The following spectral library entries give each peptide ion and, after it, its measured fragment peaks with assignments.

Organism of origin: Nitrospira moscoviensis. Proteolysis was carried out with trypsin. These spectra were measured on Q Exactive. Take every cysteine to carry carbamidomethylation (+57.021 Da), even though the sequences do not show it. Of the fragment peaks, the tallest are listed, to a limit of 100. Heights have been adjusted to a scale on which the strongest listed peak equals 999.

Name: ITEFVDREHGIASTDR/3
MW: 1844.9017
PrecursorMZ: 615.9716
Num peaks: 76
129.102 999
130.085 63
136.075 57
142.122 103
147.112 99
148.481 25
163.033 25
171.111 30 internal GI
173.127 81
175.118 390 y1
176.439 23
178.134 29
187.143 141 a2
197.128 166 b2-18
201.123 47
203.102 51 internal TE-28
209.057 37
215.138 63 b2
216.097 37
223.154 100
225.160 36
228.133 39
231.096 46 internal TE
242.185 168
244.092 46
251.149 108
260.106 34
262.138 89
286.141 30
301.059 34
326.171 39 b3-18
344.175 27 b3
356.071 31
356.191 37
358.067 34
359.068 35
371.138 82
371.229 96
375.224 58
380.205 29
421.206 35
478.219 43 y4
489.266 130
497.973 31
549.262 118 y5
551.285 45
559.793 140
571.288 158 y10^2+
599.293 44
602.352 84
628.802 82 y11^2+
647.333 34
678.336 172 y12^2+
703.352 80
713.382 56
719.366 76 y7
729.344 31
730.409 55
751.866 240 y13^2+
807.389 62 y14-18^2+
816.389 235 y14^2+
816.887 271 y14^2+ M+1
840.400 65
856.437 51 y8
858.910 37
861.439 153 b7
862.454 57
866.909 327 y15^2+
872.464 48
873.462 96
955.479 33
972.484 75 b8-18
986.472 40
990.487 407 b8
1078.507 48
1347.668 35
Conf.: high

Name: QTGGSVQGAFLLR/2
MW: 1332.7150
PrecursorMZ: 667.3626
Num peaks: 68
92.914 44
96.939 79
101.071 171 a1
110.072 65
120.081 135 imm F
129.102 52
136.076 61
140.071 120
147.113 42
149.044 68
153.597 43
157.109 40 y1-18
159.113 53
167.055 215
172.084 38
173.991 35
175.118 365 y1
184.107 197
185.092 158
195.077 82
197.128 44
202.083 47 internal GGS
202.119 120 a2
209.059 39
209.678 37
212.103 140 b2-18
213.088 90 b2-17
214.154 38
221.084 53
221.690 46
225.042 157
228.134 52 internal VQ
230.113 117 b2
239.094 135
283.141 42
285.008 73
288.204 139 y2
299.060 122
327.128 116 b4-17
330.015 37
342.997 58
353.180 51
355.068 166
359.027 999
394.135 49
396.149 275
401.284 82 y3
407.123 37
414.161 120 b5-17
429.089 65
467.224 49
495.214 57
548.351 106 y4
619.387 66 y5
649.352 96
658.356 444 p-18^2+
676.412 448 y6
698.302 52 b8-17
787.438 111 y7-17
788.457 46
804.469 488 y7
866.464 96
903.529 120 y8
990.563 78 y9
1047.575 55 y10
1093.608 52
1104.613 355 y11
1105.597 155
Conf.: high

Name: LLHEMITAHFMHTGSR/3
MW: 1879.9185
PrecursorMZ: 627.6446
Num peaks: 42
130.064 189
136.074 268
138.064 230
152.263 166
153.588 285
161.136 200
161.768 175
166.533 164
167.054 363
169.097 208
175.118 316 y1
199.179 400 a2
201.122 384
215.137 208
225.041 401
227.039 260
239.094 557
241.090 548
267.107 598
297.097 201
319.171 245 y3
364.233 290 b3
380.140 293
396.693 325
410.690 466
420.218 360 y4
486.725 433 y8^2+
522.237 260 y9^2+
552.257 489 y14^3+
557.280 500 y5
572.770 312 y10^2+
581.311 190
683.313 327
688.315 999 y6
695.330 244
783.412 430
835.386 731 y7
912.448 300
1242.572 218
1686.019 250
1783.574 232
1826.018 262
Conf.: high

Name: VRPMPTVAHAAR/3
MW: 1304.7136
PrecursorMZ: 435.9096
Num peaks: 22
92.914 259
98.984 999
100.277 247
110.071 805 imm H
112.087 237 imm R-17
120.019 251
153.593 283
156.470 210
175.119 517 y1
209.101 371 internal AH
227.628 566 y4^2+
228.641 256
239.150 354 b2-17
301.045 369
317.191 770 y3
454.250 739 y4
470.386 272
484.262 567 b4
525.285 999 y5
664.347 262 b6-18
682.364 439 b6
753.441 358
Conf.: high